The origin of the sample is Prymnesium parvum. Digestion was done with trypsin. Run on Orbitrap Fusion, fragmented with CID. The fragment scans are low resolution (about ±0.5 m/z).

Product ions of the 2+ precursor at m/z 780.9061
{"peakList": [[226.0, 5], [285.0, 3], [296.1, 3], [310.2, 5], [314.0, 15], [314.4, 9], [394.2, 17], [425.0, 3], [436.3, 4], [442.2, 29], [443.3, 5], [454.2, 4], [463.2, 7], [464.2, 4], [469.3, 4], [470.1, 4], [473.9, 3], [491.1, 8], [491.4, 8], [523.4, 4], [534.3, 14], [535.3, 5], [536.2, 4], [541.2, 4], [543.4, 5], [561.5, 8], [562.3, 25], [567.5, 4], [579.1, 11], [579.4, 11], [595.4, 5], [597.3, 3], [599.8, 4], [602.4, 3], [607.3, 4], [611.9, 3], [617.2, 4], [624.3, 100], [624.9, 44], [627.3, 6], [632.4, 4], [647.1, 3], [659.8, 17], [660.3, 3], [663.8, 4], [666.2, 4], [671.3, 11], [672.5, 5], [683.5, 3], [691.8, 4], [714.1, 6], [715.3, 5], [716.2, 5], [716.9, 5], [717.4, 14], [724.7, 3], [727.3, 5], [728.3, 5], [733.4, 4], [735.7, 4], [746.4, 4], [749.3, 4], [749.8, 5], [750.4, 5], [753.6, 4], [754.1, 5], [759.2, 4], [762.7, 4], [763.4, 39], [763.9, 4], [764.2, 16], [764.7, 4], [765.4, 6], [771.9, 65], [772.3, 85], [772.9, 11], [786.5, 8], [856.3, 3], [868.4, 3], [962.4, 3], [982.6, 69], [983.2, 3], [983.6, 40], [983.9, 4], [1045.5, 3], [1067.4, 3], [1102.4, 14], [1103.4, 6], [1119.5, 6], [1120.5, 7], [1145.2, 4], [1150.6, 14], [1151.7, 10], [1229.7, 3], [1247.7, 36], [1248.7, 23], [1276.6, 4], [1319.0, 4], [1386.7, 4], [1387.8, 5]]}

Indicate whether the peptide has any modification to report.
No.

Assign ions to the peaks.
- 442.2: y4
- 543.4: y5 +T
- 671.3: y6 +Q
- 786.5: y7 +D
- 982.6: y9 +PV
- 1150.6: y11 +PA
- 1247.7: y12 +P
- 624.3: y12++
- 659.8: y13++ +A
- 717.4: y14++ +N
- 314.0: b3 +QNA
- 579.4: b6 +PPA
- 1119.5: b11
- 1386.7: b14 +PAV
- 868.4: y8-NH3
- 1229.7: y12-H2O
- 226.0: b2-NH3
- 296.1: b3-H2O
- 394.2: b4-NH3
- 491.1: b5-NH3
- 561.5: b6-H2O
- 562.3: b6-NH3
- 1102.4: b11-NH3
- 772.3: p-H2O++
- 672.5: y6 isotope
- 1103.4: b11-NH3 isotope
- 1151.7: y11 isotope
- 1248.7: y12 isotope

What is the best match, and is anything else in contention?
- QNAPPAPVDQTPAVR (99%)